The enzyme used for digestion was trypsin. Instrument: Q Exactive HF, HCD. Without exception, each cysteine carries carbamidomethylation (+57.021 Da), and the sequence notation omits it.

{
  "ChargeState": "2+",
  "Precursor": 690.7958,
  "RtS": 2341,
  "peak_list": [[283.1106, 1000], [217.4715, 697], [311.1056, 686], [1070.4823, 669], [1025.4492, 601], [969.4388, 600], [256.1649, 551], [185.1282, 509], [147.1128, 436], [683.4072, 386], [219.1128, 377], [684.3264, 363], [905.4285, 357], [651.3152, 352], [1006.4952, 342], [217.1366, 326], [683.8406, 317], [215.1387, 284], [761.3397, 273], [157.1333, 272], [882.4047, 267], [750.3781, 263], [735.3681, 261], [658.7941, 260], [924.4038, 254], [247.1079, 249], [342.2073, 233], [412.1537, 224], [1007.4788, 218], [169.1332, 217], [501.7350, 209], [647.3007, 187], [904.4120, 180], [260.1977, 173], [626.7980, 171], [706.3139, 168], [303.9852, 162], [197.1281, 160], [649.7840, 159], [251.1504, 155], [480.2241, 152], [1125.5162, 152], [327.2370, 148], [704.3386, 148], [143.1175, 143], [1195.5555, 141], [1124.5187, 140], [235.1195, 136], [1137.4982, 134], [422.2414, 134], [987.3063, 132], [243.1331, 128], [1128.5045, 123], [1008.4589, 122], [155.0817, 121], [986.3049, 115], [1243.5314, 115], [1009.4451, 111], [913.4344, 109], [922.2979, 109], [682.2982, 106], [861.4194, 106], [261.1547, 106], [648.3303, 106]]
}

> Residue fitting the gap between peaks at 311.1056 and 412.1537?
The step is 101.0481; threonine (T) has residue mass 101.0477 and matches it.

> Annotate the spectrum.
147.1128 = y1, 247.1079 = b2-CH4SO, 260.1977 = y2, 283.1106 = a2, 311.1056 = b2, 412.1537 = b3, 648.3303 = y5, 658.7941 = prec-CH4SO 2+, 735.3681 = y6, 882.4047 = y7, 969.4388 = y8, 1070.4823 = y9

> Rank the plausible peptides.
M[Oxidation]YTSM[Oxidation]SDCLIK
Conf.: 99%

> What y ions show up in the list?
y1, y2, y5, y6, y7, y8 and y9.

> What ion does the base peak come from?
For m/z 283.1106, the assignment is a2: the first 2 residues (MY), charge 1+, minus CO.